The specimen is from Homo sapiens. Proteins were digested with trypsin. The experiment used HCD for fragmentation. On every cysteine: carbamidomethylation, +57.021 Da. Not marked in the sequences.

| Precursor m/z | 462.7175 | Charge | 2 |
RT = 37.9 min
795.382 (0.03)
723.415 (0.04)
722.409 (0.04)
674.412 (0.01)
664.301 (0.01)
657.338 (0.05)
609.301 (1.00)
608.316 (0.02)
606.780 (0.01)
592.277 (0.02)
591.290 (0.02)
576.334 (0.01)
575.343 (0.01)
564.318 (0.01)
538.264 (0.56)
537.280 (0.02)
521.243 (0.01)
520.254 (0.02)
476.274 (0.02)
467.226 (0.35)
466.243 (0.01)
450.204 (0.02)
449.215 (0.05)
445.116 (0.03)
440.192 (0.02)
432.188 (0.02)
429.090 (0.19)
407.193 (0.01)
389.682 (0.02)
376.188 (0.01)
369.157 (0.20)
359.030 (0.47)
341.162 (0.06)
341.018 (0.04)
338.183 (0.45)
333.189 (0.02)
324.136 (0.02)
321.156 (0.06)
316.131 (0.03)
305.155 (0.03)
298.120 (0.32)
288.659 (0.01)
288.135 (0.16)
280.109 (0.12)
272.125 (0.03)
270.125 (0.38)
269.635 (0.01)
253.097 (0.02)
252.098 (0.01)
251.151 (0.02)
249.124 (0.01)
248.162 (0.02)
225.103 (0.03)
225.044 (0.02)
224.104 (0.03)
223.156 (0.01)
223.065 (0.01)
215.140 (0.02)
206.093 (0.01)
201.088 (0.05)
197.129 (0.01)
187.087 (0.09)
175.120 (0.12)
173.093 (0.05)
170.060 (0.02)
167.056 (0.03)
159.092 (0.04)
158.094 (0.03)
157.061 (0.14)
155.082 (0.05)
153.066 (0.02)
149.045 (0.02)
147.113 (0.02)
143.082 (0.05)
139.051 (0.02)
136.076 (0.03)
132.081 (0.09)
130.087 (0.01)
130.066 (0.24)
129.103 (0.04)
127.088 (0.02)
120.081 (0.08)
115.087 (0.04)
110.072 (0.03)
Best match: EWAAQ[Deamidated]YR (prob. 0.99)
Elemental formula: C42H57N11O13 | Error: +7.3 ppm | Matched intensity: 57% | Species: Homo sapiens | Residues the ladder does not order: none
Identified fragments: 175.120 y(1) | 338.183 y(2) | 467.226 y(3) | 538.264 y(4) | 269.635 y(4) 2+ | 609.301 y(5) | 305.155 y(5) 2+ | 795.382 y(6) | 316.131 b(2) | 158.094 y(1)-NH3 | 321.156 y(2)-NH3 | 449.215 y(3)-H2O | 450.204 y(3)-NH3 | 520.254 y(4)-H2O | 592.277 y(5)-NH3 | 389.682 y(6)-NH3 2+ | 298.120 b(2)-H2O | 369.157 b(3)-H2O | 440.192 b(4)-H2O | 288.135 a(2) | 115.087 internal-AA-CO | 143.082 internal-AA | 173.093 internal-AQ[Deamidated]-CO | 201.088 internal-AQ[Deamidated] | 272.125 internal-AAQ[Deamidated] | 136.076 imm(Y) | 159.092 imm(W)